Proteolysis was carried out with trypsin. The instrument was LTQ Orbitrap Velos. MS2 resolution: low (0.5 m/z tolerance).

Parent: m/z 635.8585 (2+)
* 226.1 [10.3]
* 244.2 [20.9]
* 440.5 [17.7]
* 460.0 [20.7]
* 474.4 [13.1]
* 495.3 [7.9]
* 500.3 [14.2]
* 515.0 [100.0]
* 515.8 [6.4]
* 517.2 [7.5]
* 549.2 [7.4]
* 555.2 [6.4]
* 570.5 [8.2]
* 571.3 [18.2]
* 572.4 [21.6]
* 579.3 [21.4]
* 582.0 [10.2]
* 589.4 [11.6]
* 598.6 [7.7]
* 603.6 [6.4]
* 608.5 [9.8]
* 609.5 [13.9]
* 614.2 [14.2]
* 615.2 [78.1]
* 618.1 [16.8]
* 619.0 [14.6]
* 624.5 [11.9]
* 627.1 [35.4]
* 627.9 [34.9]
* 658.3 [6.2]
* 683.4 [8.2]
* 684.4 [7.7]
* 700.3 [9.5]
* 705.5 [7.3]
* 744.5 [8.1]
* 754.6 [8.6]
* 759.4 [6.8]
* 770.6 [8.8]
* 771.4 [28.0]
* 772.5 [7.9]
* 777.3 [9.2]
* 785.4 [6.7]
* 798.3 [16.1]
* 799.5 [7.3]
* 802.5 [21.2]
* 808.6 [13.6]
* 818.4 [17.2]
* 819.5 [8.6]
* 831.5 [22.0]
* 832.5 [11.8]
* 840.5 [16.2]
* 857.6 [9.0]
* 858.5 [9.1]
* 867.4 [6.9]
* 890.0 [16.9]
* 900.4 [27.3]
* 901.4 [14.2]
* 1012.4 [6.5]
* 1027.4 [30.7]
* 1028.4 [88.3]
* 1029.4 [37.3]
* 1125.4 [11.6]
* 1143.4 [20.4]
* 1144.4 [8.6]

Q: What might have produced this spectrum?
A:
#1 IEKESLMPVPK [99%]

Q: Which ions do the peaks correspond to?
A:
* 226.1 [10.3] [y2-H2O]
* 244.2 [20.9] [y2]
* 440.5 [17.7] [?]
* 460.0 [20.7] [?]
* 474.4 [13.1] [?]
* 495.3 [7.9] [?]
* 500.3 [14.2] [b4]
* 515.0 [100.0] [y9²⁺]
* 515.8 [6.4] [?]
* 517.2 [7.5] [?]
* 549.2 [7.4] [?]
* 555.2 [6.4] [?]
* 570.5 [8.2] [?]
* 571.3 [18.2] [y5]
* 572.4 [21.6] [?]
* 579.3 [21.4] [y10²⁺]
* 582.0 [10.2] [?]
* 589.4 [11.6] [?]
* 598.6 [7.7] [?]
* 603.6 [6.4] [?]
* 608.5 [9.8] [?]
* 609.5 [13.9] [?]
* 614.2 [14.2] [?]
* 615.2 [78.1] [?]
* 618.1 [16.8] [?]
* 619.0 [14.6] [?]
* 624.5 [11.9] [?]
* 627.1 [35.4] [p-H2O²⁺]
* 627.9 [34.9] [?]
* 658.3 [6.2] [?]
* 683.4 [8.2] [b6-NH3]
* 684.4 [7.7] [?]
* 700.3 [9.5] [b6]
* 705.5 [7.3] [?]
* 744.5 [8.1] [?]
* 754.6 [8.6] [?]
* 759.4 [6.8] [?]
* 770.6 [8.8] [?]
* 771.4 [28.0] [y7]
* 772.5 [7.9] [y7 iso1]
* 777.3 [9.2] [?]
* 785.4 [6.7] [?]
* 798.3 [16.1] [?]
* 799.5 [7.3] [?]
* 802.5 [21.2] [?]
* 808.6 [13.6] [?]
* 818.4 [17.2] [?]
* 819.5 [8.6] [?]
* 831.5 [22.0] [b7]
* 832.5 [11.8] [b7 iso1]
* 840.5 [16.2] [?]
* 857.6 [9.0] [?]
* 858.5 [9.1] [?]
* 867.4 [6.9] [?]
* 890.0 [16.9] [?]
* 900.4 [27.3] [y8]
* 901.4 [14.2] [y8 iso1]
* 1012.4 [6.5] [?]
* 1027.4 [30.7] [b9]
* 1028.4 [88.3] [y9]
* 1029.4 [37.3] [y9 iso1]
* 1125.4 [11.6] [?]
* 1143.4 [20.4] [?]
* 1144.4 [8.6] [?]

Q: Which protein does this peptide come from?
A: UTP--glucose-1-phosphate uridylyltransferase (BEMITA_LOCUS4952, A0A9P0F270), residues 221 to 231; number of other genes with the same peptide: 1.